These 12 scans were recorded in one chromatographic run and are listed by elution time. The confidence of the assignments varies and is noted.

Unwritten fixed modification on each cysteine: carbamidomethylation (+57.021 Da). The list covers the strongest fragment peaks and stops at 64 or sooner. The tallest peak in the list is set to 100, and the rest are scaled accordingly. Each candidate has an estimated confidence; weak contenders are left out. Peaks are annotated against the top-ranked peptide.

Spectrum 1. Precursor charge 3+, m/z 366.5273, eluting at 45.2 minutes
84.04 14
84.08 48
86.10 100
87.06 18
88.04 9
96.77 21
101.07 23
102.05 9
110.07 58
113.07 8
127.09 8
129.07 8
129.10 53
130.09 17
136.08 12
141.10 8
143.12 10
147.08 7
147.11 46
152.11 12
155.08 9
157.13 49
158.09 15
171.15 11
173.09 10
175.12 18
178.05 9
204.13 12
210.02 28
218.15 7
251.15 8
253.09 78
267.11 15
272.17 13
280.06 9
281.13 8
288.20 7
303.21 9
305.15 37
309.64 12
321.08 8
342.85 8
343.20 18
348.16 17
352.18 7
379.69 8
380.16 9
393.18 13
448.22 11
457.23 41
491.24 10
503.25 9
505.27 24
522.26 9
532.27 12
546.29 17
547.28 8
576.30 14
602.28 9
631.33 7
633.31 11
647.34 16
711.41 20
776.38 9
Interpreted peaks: Imm-E-H2O 84.04; Imm-K-NH3 84.08; Imm-L/I 86.10; Imm-D 88.04; Imm-E 102.05; Imm-H 110.07; y1-H2O 129.10; y1-NH3 130.09; y1 147.11; y2++ 152.11; a2 157.13; y2 303.21; y8+++ 305.15; y9+++ 342.85; y7-H2O++ 379.69; y8-H2O++ 448.22; y8++ 457.23; y4 505.27; b5 522.26; y5 576.30; y6 647.34; y7 776.38
Matches:
1. AIHEAASDRK	99%

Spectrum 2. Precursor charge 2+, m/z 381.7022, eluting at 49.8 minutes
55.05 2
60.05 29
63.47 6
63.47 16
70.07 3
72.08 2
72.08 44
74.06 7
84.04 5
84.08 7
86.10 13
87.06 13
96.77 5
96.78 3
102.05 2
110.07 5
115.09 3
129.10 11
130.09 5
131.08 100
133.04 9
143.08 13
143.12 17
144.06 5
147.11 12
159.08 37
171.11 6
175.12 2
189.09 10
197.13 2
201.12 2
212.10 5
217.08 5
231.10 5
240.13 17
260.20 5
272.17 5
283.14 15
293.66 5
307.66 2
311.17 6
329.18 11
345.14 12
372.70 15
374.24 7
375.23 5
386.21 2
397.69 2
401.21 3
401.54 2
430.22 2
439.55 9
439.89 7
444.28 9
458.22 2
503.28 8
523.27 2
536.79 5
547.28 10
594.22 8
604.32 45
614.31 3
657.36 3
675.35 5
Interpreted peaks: a1 60.05; Imm-T 74.06; Imm-E-H2O 84.04; Imm-K-NH3 84.08; Imm-L/I 86.10; Imm-N 87.06; Imm-E 102.05; y1-H2O 129.10; y1-NH3 130.09; a2 131.08; y1 147.11; b2 159.08; internal TE 231.10; y2 260.20; y5-H2O++ 293.66; y6-H2O++ 329.18; internal TEN 345.14; prec-H2O++ 372.70; y3 374.24; internal TENI 458.22; y4 503.28; y5 604.32; y6-H2O 657.36; y6 675.35
Matches:
1. SATENIK	85%
2. SATENLK	10%
The I/L forms fit the peaks equally well.

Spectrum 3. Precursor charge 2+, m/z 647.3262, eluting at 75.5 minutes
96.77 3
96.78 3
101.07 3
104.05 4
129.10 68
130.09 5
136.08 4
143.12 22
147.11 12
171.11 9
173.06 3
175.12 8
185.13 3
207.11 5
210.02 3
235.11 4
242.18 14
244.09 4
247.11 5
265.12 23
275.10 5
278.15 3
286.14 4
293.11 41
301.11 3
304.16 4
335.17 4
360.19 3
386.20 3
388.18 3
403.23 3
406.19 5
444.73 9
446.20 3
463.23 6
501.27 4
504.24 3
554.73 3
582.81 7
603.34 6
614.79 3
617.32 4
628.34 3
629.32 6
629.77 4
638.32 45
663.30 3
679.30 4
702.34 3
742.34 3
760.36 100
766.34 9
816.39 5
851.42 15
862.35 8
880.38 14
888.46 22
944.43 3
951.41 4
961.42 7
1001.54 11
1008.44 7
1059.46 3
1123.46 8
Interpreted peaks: Imm-Q 101.07; Imm-M 104.05; y1-H2O 129.10; y1-NH3 130.09; Imm-Y 136.08; y1 147.11; internal IK 242.18; a2 265.12; b2-H2O 275.10; y2 278.15; b2 293.11; y3 335.17; b3-H2O 388.18; b3 406.19; y8++ 444.73; y4-NH3 446.20; y4 463.23; y9++ 501.27; y10++ 582.81; prec-H2O++ 638.32; y6 663.30; y7-H2O 742.34; y7 760.36; y8 888.46; y9 1001.54
Matches:
1. EYIKPAEQGMK	99%

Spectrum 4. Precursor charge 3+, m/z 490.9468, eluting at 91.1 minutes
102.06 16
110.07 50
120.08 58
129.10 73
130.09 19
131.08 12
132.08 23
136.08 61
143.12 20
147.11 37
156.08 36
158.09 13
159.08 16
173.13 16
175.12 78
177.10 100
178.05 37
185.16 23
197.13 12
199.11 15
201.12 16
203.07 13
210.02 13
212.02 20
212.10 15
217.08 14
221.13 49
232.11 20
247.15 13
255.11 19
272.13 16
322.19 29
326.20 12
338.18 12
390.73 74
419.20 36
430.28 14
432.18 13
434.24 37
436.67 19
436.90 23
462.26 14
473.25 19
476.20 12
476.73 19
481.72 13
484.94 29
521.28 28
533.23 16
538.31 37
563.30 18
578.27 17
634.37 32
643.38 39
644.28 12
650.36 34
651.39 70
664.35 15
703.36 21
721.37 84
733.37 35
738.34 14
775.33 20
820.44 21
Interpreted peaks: Imm-E 102.06; y1-H2O 129.10; y1-NH3 130.09; y1 147.11; a2 158.09; b6++ 326.20; y4 462.26; prec-H2O+++ 484.94; b5-NH3 521.28; b5 538.31; y5 563.30; b6-NH3 634.37; b6 651.39; y6 664.35; y7-H2O 703.36; y7 721.37; y8 820.44
Matches:
1. QGRPVLVGTTSVEK	99%

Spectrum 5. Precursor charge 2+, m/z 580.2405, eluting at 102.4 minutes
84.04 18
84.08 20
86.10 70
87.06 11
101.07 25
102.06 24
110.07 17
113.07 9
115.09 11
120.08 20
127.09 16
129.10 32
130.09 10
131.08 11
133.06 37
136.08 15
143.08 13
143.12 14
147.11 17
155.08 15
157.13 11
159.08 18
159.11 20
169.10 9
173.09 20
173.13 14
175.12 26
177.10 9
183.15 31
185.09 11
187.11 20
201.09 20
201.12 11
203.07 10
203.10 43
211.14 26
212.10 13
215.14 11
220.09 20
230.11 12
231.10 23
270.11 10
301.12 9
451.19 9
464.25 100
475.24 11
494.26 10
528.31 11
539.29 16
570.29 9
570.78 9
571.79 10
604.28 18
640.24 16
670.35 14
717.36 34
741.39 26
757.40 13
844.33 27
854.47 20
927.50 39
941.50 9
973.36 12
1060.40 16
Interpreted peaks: Imm-E-H2O 84.04; Imm-K-NH3 84.08; Imm-E 102.06; Imm-F 120.08; y1-H2O 129.10; y1-NH3 130.09; y1 147.11; a2 159.11; b2-H2O 169.10; b2 187.11; y5 640.24; y7 844.33; y8 973.36; y9 1060.40
Matches:
1. VSEGFSDMCK	90%

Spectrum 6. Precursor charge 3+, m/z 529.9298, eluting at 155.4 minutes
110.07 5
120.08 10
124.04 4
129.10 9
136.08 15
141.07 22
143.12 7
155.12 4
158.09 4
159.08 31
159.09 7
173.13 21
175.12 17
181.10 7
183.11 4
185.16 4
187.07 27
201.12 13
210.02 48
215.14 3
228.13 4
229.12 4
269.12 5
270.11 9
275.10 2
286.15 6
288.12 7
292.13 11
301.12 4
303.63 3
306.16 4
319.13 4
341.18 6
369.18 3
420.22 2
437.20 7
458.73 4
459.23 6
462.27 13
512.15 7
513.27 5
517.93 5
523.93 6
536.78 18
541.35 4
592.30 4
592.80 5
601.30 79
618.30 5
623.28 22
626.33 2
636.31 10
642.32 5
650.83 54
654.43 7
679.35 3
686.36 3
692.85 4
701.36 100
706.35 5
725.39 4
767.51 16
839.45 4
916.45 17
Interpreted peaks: y1-NH3 158.09; a2 159.08; Imm-W 159.09; internal TV-CO 173.13; y1 175.12; internal TV-H2O 183.11; b2 187.07; internal TV 201.12; internal VE 229.12; b3-H2O 270.11; internal ER 286.15; b3 288.12; y4-NH3++ 303.63; y2 306.16; b4-H2O 369.18; y3 437.20; y7++ 458.73; prec-H2O+++ 523.93; y8++ 536.78; y9-H2O++ 592.30; y9-H2O++ iso1 592.80; y9++ 601.30; y4 623.28; y10-NH3++ 642.32; y10++ 650.83; y11++ 701.36; y7 916.45
Matches:
1. GETVERPPVWMMR	99%

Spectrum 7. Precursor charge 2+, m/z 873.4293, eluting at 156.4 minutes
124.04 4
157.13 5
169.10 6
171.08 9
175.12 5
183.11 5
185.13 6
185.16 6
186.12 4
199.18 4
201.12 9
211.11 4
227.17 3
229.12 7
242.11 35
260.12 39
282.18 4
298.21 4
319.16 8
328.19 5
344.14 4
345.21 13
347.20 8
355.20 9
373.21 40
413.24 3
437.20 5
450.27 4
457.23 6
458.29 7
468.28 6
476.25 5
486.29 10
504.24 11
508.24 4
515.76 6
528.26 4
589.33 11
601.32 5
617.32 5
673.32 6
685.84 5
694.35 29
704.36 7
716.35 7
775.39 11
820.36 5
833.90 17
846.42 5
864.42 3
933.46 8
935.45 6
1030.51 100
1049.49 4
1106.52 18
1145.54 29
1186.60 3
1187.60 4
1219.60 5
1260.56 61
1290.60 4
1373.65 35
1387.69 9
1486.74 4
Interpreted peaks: internal AL-CO 157.13; b2-H2O 171.08; y1 175.12; internal AL 185.13; internal LL-CO 199.18; internal LD-CO 201.12; internal LL 227.17; internal LD 229.12; b3-H2O 242.11; b3 260.12; internal ALL 298.21; internal LDD 344.14; a4 345.21; y3 347.20; b4-H2O 355.20; b4 373.21; internal ALLD 413.24; internal LLDD 457.23; a5 458.29; b5-H2O 468.28; y4 476.25; b5 486.29; y10++ 515.76; y5 589.33; b6 601.32; y6 704.36; b7 716.35; y7 775.39; y8 846.42; prec-H2O++ 864.42; y9 933.46; y10 1030.51; y11 1145.54; y12 1260.56; y13 1373.65; y14 1486.74
Matches:
1. STALLDDPSAADLEATR	99%

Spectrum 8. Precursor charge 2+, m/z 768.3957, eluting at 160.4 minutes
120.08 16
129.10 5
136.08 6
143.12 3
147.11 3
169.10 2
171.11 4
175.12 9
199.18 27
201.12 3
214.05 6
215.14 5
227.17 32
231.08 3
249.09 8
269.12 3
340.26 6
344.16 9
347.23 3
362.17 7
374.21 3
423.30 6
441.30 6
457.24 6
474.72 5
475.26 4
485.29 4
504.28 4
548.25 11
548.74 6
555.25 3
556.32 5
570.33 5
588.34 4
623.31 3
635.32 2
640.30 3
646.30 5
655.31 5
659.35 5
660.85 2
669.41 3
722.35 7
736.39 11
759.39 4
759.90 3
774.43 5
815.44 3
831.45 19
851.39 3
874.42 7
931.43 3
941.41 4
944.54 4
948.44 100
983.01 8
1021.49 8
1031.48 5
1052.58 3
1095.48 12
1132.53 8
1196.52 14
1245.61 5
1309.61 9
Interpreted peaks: y1 175.12; a2 199.18; internal SL 201.12; internal LT 215.14; b2 227.17; internal TM(+15.99)-H2O 231.08; internal TM(+15.99) 249.09; b3 340.26; internal LTM(+15.99)-H2O 344.16; internal LTM(+15.99) 362.17; b4-H2O 423.30; b4 441.30; y8++ 474.72; internal ILTM(+15.99) 475.26; y4 504.28; b5-H2O 570.33; b5 588.34; y5 635.32; y11-H2O++ 646.30; y11++ 655.31; y6 722.35; prec-CH4SO++ 736.39; prec-H2O++ 759.39; y7 851.39; y8 948.44; y9-CH4SO 1031.48; y9 1095.48; y10-CH4SO 1132.53; y10 1196.52; y11-CH4SO 1245.61; y11 1309.61
Matches:
1. LILTM(+15.99)PESMSLER	50%
2. LILTM(+15.99)PESMSIER	50%
The I/L forms fit the peaks equally well.

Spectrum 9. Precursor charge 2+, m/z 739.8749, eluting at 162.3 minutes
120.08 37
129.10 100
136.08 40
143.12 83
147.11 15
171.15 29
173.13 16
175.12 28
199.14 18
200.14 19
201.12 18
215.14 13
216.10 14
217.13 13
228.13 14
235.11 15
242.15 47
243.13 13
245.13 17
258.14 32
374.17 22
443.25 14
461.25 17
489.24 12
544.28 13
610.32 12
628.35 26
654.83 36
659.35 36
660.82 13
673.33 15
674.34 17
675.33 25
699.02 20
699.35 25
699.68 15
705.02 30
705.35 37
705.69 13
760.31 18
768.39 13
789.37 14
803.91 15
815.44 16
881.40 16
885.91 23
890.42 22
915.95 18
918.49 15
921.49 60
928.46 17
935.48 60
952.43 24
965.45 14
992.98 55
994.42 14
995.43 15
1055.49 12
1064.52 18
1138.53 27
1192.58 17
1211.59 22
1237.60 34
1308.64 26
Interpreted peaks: Imm-Y 136.08; y1 175.12; b2 242.15; y7 881.40; y8 952.43; y10 1138.53; y11 1237.60
Matches:
1. IQVSVAYELDGER	90%

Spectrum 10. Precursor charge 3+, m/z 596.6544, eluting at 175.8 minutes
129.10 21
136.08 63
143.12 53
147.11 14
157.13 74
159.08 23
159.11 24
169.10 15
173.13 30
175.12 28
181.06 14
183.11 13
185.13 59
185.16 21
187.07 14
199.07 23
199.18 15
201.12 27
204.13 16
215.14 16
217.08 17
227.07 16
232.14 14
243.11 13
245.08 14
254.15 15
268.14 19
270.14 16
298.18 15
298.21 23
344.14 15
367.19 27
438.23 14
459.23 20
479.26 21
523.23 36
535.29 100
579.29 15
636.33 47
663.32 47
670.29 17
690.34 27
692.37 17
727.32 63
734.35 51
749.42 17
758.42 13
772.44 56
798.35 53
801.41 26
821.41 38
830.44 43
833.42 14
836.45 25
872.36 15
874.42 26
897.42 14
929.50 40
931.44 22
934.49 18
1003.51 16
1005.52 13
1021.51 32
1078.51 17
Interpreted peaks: y1-H2O 129.10; Imm-Y 136.08; y1 147.11; y2 204.13; a2 217.08; b2-H2O 227.07; b2 245.08; y5++ 268.14; internal TPA 270.14; y3 367.19; y4 438.23; y5 535.29; b5-H2O 579.29; y6 636.33; b6-H2O 692.37; y7 749.42; y14++ 772.44; y8 836.45; b8-H2O 934.49
Matches:
1. EDPVRLELSLTPAYGK	99%

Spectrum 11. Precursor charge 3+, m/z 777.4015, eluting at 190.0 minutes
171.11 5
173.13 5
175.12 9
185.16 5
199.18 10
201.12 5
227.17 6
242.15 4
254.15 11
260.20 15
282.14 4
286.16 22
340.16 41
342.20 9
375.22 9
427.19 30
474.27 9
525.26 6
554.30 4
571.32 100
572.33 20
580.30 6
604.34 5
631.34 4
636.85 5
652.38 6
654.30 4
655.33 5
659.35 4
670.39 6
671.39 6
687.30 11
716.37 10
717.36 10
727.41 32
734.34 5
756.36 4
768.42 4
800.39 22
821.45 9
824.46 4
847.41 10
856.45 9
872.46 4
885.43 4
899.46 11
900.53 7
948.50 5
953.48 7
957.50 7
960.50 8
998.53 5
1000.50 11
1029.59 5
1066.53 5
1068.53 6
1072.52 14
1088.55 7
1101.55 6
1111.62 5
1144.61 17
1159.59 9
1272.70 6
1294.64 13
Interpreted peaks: y1 175.12; a2 199.18; b2 227.17; internal QL 242.15; internal GVP 254.15; y5++ 286.16; b3 342.20; y4 474.27; y5-NH3 554.30; y5 571.32; b5 604.34; y6-H2O 652.38; y6 670.39; y7 727.41; b7 847.41; y8 856.45; y9 957.50; b8 960.50; y10 1072.52; b9 1088.55; b10 1159.59
Matches:
1. ILDYVDQLQAVDTEGVPPTTR	99%

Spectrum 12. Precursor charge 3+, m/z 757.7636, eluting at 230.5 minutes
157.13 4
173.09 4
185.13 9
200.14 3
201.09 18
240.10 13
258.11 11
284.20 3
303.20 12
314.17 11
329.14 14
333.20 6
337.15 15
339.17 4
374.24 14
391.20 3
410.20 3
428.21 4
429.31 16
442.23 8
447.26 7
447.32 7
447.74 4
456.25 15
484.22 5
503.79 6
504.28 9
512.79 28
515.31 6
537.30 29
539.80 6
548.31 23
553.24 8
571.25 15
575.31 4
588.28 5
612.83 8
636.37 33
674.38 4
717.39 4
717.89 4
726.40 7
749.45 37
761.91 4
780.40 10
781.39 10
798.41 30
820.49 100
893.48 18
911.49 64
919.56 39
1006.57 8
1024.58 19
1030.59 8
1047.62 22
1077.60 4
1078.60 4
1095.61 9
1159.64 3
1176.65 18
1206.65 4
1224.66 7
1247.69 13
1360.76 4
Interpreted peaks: internal LA-CO 157.13; internal AE-CO 173.09; internal LA 185.13; internal AE 201.09; internal EQ-H2O 240.10; internal EQ 258.11; internal VAI 284.20; y3 303.20; internal LAE 314.17; internal AEQ 329.14; b3-NH3 337.15; y4 374.24; internal VYAG 391.20; internal AEQV 428.21; internal LAEQ 442.23; internal AIVY 447.26; b4-NH3 484.22; y5 537.30; b5-NH3 571.25; b5 588.28; y6 636.37; y7 749.45; b7-H2O 780.40; b7-NH3 781.39; b7 798.41; y8 820.49; b8-H2O 893.48; b8 911.49; y9 919.56; b9-H2O 1006.57; b9 1024.58; y10-NH3 1030.59; y10 1047.62; b10-H2O 1077.60; b10-NH3 1078.60; b10 1095.61; y11-NH3 1159.64; y11 1176.65; b11-H2O 1206.65; b11 1224.66; y12 1247.69; y13 1360.76
Matches:
1. QPQFSPLILAEQVAIVYAGVK	99%

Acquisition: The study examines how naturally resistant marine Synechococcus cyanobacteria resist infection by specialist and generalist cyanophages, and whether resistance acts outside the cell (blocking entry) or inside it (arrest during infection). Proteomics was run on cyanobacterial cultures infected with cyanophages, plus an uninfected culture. Recorded for this sample: organism: Synechococcus; treatment: cyanophage infection. The protein sample was treated with trypsin for digestion. Fragment spectra were generated by HCD and measured on Q Exactive.